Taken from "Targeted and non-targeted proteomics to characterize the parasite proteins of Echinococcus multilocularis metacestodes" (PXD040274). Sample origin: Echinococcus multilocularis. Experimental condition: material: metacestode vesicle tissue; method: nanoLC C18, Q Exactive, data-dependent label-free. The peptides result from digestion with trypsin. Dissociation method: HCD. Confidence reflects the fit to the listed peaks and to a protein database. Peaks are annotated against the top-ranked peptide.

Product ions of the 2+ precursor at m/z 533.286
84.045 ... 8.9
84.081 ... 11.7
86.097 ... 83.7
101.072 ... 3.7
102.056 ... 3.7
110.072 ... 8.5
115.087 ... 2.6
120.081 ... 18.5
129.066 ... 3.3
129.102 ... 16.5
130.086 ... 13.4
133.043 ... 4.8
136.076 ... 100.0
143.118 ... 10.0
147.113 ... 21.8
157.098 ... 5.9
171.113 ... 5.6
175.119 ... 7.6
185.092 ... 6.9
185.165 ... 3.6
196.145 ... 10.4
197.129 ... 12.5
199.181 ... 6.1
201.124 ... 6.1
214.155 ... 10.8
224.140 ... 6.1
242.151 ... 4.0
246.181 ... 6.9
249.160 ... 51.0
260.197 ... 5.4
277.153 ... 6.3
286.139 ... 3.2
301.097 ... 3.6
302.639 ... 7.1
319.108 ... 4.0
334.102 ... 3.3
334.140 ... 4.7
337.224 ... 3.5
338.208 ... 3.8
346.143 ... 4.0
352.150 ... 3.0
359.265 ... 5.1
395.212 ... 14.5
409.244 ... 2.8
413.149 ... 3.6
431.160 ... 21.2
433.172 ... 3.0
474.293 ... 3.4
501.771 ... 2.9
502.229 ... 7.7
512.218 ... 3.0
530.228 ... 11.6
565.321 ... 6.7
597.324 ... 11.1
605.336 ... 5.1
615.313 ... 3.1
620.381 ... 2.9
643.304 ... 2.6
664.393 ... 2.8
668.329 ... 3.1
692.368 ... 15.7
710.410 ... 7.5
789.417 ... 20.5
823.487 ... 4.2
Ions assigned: {"y1+ +K": 147.113, "y2+ +L": 260.197, "y3+ +V": 359.265, "y4+ +D": 474.293, "y5+ +M": 605.336, "y6+ +S": 692.368, "y7+ +P": 789.417, "y7++": 395.212, "b2+ +YL": 277.153, "y1-H2O+": 129.102, "y1-NH3+": 130.086, "a2+": 249.160, "PS-CO internal": 157.098, "PS internal": 185.092, "MDV internal": 346.143, "PSMD internal": 431.160, "SMDV internal": 433.172, "PSMDV internal": 530.228, "immonium K-NH3": 84.081, "immonium L/I": 86.097, "immonium Y": 136.076}
ID: YLPSMDVLK [secure]
Modifications: none; Elemental formula: C49H80N10O14S; Theoretical neutral mass: 1064.5576 Da; Bonds covered: 7 of 8; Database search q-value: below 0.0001; Observed mass: 1064.557 Da; Order taken from the database: Y1-L2